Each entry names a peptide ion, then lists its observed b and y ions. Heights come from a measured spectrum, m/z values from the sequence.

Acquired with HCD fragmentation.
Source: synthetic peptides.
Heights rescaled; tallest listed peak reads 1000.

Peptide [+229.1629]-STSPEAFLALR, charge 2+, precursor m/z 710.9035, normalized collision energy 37
175.119|790 y1
288.203|80 y2
317.202|310 b1
359.240|90 y3
418.250|250 b2
458.766|20 y8(2+)
472.324|90 y4
505.282|460 b3
619.393|60 y5
690.430|500 y6
731.377|550 b5
802.414|1000 b6
819.472|50 y7
916.525|500 y8
949.483|720 b7
1003.557|270 y9
1062.567|280 b8
1104.605|260 y10
1133.604|270 b9
1246.688|180 b10

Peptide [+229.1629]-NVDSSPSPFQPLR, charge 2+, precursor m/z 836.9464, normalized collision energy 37
175.119|490 y1
288.203|20 y2
344.213|860 b1
385.256|330 y3
443.282|280 b2
513.314|80 y4
558.308|1000 b3
645.341|300 b4
660.383|20 y5
732.373|530 b5
757.436|190 y6
829.425|60 b6
844.468|40 y7
916.457|470 b7
941.520|400 y8
1013.510|20 b8
1028.552|170 y9
1115.584|880 y10
1160.578|120 b9
1230.611|280 y11
1288.637|130 b10
1329.680|160 y12

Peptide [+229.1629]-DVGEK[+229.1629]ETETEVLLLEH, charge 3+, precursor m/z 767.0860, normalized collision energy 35
156.077|850 y1
285.119|170 y2
345.197|80 b1
398.203|100 y3
444.266|20 b2
494.297|30 b5(2+)
511.287|50 y4
558.819|90 b6(2+)
609.343|40 b7(2+)
624.372|20 y5
630.330|30 b4
673.864|140 b8(2+)
724.388|110 b9(2+)
788.909|950 b10(2+)
838.443|1000 b11(2+)
894.985|860 b12(2+)
951.527|320 b13(2+)
1008.069|40 b14(2+)
1072.591|50 b15(2+)

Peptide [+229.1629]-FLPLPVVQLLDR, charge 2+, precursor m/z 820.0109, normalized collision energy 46
175.119|560 y1
290.146|50 y2
377.239|1000 b1
403.230|40 y3
490.323|470 b2
516.314|60 y4
587.375|70 b3
644.373|40 y5
700.460|380 b4
743.441|60 y6
797.512|10 b5
842.509|20 y7
896.581|70 b6
939.562|110 y8
995.649|20 b7
1052.646|20 y9
1149.699|140 y10
1262.783|20 y11

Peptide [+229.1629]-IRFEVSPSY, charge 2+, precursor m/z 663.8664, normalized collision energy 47
182.081|297 y1
269.113|422 y2
343.254|422 b1
366.166|219 y3
388.237|1000 b4(2+)
437.771|94 b5(2+)
453.198|31 y4
481.287|78 b6(2+)
499.355|281 b2
529.813|31 b7(2+)
573.329|94 b8(2+)
646.424|141 b3
775.466|766 b4
874.535|125 b5
961.567|78 b6
984.479|16 y8

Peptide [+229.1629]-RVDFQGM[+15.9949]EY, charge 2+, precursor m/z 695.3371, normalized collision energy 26
182.081|110 y1
311.124|110 y2
386.271|100 b1
438.250|220 b5(2+)
458.159|90 y3
466.761|220 b6(2+)
540.279|330 b7(2+)
600.367|940 b3
604.800|1000 b8(2+)
643.239|80 y5
747.435|110 b4
790.308|250 y6
875.494|330 b5
932.515|280 b6
1079.551|110 b7

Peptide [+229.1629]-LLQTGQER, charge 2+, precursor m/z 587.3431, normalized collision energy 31
175.119|1000 y1
343.254|590 b1
456.338|380 b2
489.242|60 y4
584.397|500 b3
590.289|200 y5
685.445|240 b4
718.348|300 y6
742.466|240 b5
831.432|840 y7
870.525|360 b6
999.567|580 b7

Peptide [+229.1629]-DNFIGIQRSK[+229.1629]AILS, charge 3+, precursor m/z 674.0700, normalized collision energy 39
219.134|130 y2
345.197|1000 b1
459.240|500 b2
587.333|90 b8(2+)
606.308|920 b3
630.849|130 b9(2+)
651.409|100 y10(2+)
707.951|80 y11(2+)
719.393|400 b4
776.414|860 b5
781.485|120 y12(2+)
809.477|230 b10(2+)
838.506|410 y13(2+)
847.545|130 y6
889.498|290 b6
901.538|90 b12(2+)
1301.810|100 y10

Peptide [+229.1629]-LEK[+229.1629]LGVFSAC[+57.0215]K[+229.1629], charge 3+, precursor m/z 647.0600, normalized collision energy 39
268.657|70 y2(2+)
304.175|30 y3(2+)
343.254|580 b1
376.276|660 y1
415.281|370 b3(2+)
421.226|10 y5(2+)
471.823|310 b4(2+)
472.297|310 b2
500.334|1000 b5(2+)
536.306|350 y2
549.868|550 b6(2+)
607.344|290 y3
623.402|320 b7(2+)
666.918|240 b8(2+)
694.376|440 y4
702.437|80 b9(2+)
734.442|140 y9(2+)
782.452|70 b10(2+)
798.963|180 y10(2+)
829.555|60 b3
841.444|360 y5
940.512|50 y6
942.639|70 b4
997.534|200 y7
1098.729|50 b6
1110.618|100 y8
1245.797|20 b7

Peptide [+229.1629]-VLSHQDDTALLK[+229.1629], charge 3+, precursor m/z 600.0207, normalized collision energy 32
329.239|60 b1
333.710|130 b4(2+)
376.276|730 y1
397.740|420 b5(2+)
442.323|90 b2
455.253|480 b6(2+)
489.360|1000 y2
512.767|820 b7(2+)
529.355|250 b3
563.291|460 b8(2+)
598.809|520 b9(2+)
602.444|710 y3
655.351|160 b10(2+)
666.414|360 b4
673.481|460 y4
774.529|290 y5
794.472|30 b5
889.556|160 y6
909.499|30 b6
1004.583|230 y7
1132.641|40 y8

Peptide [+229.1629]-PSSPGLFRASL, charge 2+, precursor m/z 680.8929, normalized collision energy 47
132.102|150 y1
219.134|140 y2
414.255|430 b2
446.272|70 y4
501.287|570 b3
536.311|80 b8(2+)
593.341|80 y5
598.340|40 b4
615.346|60 b10(2+)
655.361|1000 b5
763.446|50 y7
768.445|380 b6
860.499|200 y8
915.514|100 b7
947.531|60 y9
1034.563|60 y10